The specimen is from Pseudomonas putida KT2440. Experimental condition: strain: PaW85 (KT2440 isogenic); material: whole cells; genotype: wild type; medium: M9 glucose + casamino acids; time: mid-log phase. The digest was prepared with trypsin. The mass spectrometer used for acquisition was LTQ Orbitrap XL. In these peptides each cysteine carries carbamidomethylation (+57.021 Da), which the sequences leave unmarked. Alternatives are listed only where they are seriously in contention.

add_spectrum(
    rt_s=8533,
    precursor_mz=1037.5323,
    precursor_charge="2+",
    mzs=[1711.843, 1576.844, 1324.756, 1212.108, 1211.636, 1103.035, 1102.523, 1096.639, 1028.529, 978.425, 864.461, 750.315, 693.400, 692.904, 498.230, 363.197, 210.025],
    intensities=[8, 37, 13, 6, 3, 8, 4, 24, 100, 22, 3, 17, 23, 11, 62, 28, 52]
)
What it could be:
1. ERPDHDIDVVIPIPDTSR - 0.60
2. something else - 0.40
Precursor neutral mass: 2073.050 Da
Peak identities: 363.197 y3, 498.230 b4, 750.315 b6, 978.425 b8, 1028.529 precursor-H2O++, 1096.639 y10, 1324.756 y12, 1576.844 y14, 1711.843 b15